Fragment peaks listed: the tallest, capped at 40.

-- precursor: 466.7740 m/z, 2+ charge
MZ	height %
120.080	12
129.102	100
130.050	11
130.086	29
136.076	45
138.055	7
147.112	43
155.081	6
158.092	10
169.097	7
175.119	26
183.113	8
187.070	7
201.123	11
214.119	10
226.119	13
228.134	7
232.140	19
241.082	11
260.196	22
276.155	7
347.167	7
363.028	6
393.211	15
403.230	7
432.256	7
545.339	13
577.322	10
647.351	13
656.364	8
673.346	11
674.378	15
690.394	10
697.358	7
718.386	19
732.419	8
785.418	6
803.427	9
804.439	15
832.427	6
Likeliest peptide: KNITTDLK
Confidence: 99%
Modifications: none | Theoretical neutral mass: 931.5338 Da | Explained intensity: 42% | Cleavages seen: 5 of 7 | Order not fixed by the main ion series: T4-D6
Annotation: 129.10 = y1-H2O, 130.09 = y1-NH3, 147.11 = y1, 226.12 = b2-NH3, 260.20 = y2, 577.32 = y5, 673.35 = b6, 690.39 = y6, 804.44 = y7

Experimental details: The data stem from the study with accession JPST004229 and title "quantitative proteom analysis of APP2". Material from Arabidopsis thaliana was analysed. The digestion used trypsin. Fragmentation was carried out by HCD, with Orbitrap Exploris 480 as the instrument.